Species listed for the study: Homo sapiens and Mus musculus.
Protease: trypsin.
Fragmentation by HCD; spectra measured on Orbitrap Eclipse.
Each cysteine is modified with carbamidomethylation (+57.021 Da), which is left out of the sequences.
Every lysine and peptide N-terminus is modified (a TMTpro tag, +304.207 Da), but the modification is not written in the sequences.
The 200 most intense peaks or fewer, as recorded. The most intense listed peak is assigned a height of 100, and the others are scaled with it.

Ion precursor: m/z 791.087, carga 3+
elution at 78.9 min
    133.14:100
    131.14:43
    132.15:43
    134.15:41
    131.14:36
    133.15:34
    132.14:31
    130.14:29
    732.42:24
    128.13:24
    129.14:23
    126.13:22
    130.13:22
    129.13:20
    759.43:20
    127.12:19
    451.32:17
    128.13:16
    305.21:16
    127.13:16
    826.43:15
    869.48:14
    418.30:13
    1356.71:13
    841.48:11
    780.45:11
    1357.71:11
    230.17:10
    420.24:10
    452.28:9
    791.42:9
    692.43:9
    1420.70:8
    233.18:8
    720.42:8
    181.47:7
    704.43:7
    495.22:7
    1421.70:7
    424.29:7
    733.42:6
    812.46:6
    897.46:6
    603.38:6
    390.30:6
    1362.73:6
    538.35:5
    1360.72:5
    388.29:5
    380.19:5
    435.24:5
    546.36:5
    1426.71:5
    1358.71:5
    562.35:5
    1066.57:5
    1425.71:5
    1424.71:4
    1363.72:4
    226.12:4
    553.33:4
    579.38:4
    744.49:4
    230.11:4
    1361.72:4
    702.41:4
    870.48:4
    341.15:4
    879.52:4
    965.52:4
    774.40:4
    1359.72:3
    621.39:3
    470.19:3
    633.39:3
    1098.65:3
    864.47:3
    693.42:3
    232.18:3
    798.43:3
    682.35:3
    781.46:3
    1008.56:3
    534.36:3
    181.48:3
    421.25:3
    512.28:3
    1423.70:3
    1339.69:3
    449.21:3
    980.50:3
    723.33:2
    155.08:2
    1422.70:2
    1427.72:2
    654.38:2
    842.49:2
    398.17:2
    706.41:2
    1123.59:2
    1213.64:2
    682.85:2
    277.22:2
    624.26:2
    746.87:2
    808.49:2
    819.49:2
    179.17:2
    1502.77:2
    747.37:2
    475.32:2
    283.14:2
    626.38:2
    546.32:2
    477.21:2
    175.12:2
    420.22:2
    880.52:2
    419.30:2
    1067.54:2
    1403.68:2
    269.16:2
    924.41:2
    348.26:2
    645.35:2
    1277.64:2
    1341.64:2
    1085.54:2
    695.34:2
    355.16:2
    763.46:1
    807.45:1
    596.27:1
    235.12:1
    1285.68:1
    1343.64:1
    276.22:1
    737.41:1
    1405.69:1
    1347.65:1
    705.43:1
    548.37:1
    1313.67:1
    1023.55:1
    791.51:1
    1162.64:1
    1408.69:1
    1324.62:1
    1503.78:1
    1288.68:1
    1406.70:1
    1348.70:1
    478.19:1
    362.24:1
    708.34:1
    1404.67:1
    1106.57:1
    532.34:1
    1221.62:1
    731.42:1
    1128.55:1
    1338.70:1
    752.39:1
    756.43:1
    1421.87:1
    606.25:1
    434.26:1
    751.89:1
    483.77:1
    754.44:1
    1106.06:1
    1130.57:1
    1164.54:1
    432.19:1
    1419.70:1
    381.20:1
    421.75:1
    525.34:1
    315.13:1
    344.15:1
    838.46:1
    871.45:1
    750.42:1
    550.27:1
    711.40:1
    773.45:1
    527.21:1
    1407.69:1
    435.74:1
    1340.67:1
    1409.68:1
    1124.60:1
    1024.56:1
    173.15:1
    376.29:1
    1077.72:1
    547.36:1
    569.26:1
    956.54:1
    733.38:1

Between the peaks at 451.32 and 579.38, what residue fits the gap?
Gap of 128.06 observed, consistent with residue mass 128.06 for glutamine (Q).

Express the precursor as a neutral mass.
Applying (m/z − 1.00728) × 3 yields 2370.239 Da.

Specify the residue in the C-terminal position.
Lysine, written K.

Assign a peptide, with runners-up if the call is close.
IQGEHPGPQDEVSNQK
Confidence: secure, 99%

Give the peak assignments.
reporter ion 126.13 | reporter ion 127.12 | reporter ion 127.13 | reporter ion 128.13 | reporter ion 128.13 | reporter ion 129.13 | reporter ion 129.14 | reporter ion 130.13 | reporter ion 130.14 | reporter ion 131.14 | reporter ion 131.14 | reporter ion 132.14 | reporter ion 132.15 | reporter ion 133.14 | reporter ion 133.15 | reporter ion 134.15 | int. GPQ 283.14 | cleaved tag 305.21 | int. QGE 315.13 | int. PQD 341.15 | int. DEV 344.15 | int. PGPQ 380.19 | int. PGPQ M+1 381.20 | a1 390.30 | int. GPQD 398.17 | b1 418.30 | b1 M+1 419.30 | b5++ 435.24 | b5++ M+1 435.74 | y1 451.32 | int. PQDE 470.19 | b6++ 483.77 | int. PGPQD 495.22 | b7++ 512.28 | b2 546.36 | b2 M+1 547.36 | y2-NH3 562.35 | int. PQDEV 569.26 | y2 579.38 | b3 603.38 | int. PGPQDE 624.26 | b10++ 682.35 | b10++ M+1 682.85 | a4 704.43 | a4 M+1 705.43 | b4 732.42 | b4 M+1 733.42 | b11++ 746.87 | b11++ M+1 747.37 | y11++ 751.89 | y11++ M+1 752.39 | y4 780.45 | y4 M+1 781.46 | a5 841.48 | a5 M+1 842.49 | b5 869.48 | b5 M+1 870.48 | y5 879.52 | y5 M+1 880.52 | y6 1008.56 | b7 1023.55 | b7 M+1 1024.56 | y7 1123.59 | y7 M+1 1124.60 | y9 1348.70 | y11 1502.77 | y11 M+1 1503.78

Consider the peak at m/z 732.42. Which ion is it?
The ion b4 accounts for m/z 732.42: the first 4 residues (IQGE), charge 1+.

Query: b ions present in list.
b1, b2, b3, b4, b5, b6, b7, b10 and b11.